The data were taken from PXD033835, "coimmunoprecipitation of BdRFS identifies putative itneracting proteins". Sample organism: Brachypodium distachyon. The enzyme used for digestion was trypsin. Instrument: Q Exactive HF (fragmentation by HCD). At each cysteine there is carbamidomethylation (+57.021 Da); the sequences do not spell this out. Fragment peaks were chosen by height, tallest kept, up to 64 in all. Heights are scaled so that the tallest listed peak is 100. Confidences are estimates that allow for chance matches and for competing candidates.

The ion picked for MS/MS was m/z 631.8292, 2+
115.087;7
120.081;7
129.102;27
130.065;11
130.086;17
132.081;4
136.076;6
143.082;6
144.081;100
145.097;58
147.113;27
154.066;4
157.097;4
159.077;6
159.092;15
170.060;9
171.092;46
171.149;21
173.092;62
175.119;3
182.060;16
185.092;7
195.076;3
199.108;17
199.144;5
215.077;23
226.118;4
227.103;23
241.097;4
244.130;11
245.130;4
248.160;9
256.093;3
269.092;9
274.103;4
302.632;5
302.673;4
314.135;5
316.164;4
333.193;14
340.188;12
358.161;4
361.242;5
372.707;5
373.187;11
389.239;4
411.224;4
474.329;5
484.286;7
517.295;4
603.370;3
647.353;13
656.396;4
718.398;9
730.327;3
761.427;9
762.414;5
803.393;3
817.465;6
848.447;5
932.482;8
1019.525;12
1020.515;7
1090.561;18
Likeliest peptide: TAASDVDELITK
Reliability: almost certain, 99%
Mods: none
Calculated mass: 1261.6402 Da
Matched intensity: 36%
Bonds covered: 9 of 11
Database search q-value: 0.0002
Protein: Small ribosomal subunit protein uS15 N-terminal domain-containing protein (LOC100839929, I1I0I5)
Position in protein: 28-39
Neutral mass: 1261.644 Da
Stretches of unproven order: T1-A2, S4-D5
Labelled peaks: 147.113 [y1+], 248.160 [y2+], 361.242 [y3+], 474.329 [y4+], 603.370 [y5+], 718.398 [y6+], 817.465 [y7+], 1019.525 [y9+], 1090.561 [y10+], 173.092 [b2+], 244.130 [b3+], 129.102 [y1-H2O+], 130.086 [y1-NH3+], 226.118 [b3-H2O+], 145.097 [a2+], 256.093 [ASD-H2O internal], 274.103 [ASD internal], 358.161 [DEL internal]
Likely also present: VVERYPPTTSPFQIEK [z=3] - 199.144 [b2+], 389.239 [y3+], 484.286 [b4+], 517.295 [y4+], 647.353 [b5+], 848.447 [y7+]